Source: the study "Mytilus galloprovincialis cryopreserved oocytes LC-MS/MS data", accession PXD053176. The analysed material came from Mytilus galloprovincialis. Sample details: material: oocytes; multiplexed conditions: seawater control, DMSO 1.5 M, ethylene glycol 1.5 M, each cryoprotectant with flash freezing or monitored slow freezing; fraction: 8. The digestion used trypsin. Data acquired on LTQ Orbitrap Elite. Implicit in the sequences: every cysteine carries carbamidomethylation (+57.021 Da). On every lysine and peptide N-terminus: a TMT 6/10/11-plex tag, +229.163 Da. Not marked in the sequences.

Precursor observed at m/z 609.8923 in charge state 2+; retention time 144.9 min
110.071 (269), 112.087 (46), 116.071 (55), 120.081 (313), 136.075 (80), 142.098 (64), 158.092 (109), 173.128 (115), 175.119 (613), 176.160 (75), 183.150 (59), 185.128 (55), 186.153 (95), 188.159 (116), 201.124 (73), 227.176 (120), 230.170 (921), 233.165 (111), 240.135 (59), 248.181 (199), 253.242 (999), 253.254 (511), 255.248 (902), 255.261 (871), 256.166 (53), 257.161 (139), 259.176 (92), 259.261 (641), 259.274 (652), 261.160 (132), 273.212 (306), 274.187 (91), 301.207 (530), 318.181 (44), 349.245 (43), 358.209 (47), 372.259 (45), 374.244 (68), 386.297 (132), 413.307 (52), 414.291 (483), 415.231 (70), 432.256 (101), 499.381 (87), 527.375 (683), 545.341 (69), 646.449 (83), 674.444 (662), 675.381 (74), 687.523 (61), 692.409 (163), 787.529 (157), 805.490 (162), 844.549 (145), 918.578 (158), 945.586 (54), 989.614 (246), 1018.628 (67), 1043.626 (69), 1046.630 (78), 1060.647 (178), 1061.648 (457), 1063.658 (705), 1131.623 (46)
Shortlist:
1. AILFLGTVR [almost certain, 99%]
PTMs: only the fixed ones | Calculated monoisotopic mass: 1217.7699 Da | Precursor mass error: +0.1 ppm | Bond coverage: 8 of 8 | Source protein: NADPH-dependent FMN reductase-like domain-containing protein (MGAL_10B064152, A0A8B6DJF1) | Order not shown by the fragments: none
Fragment ions: 230.170: intact tag | 527.375: b3 | 674.444: b4 | 175.119: y1 | 301.207: b1 | 414.291: b2 | 120.081: F immonium | 273.212: a1 | 692.409: y6 | 805.490: y7 | 918.578: y8 | 787.529: b5 | 844.549: b6 | 257.161: y2-17 | 386.297: a2 | 158.092: y1-17 | 432.256: y4 | 274.187: y2 | 499.381: a3 | 646.449: a4 | 675.381: y6-17 | 415.231: y4-17 | 545.341: y5 | 374.244: int(ILF) | 358.209: y3-17 | 112.087: R-17 immonium | 318.181: int(FLG)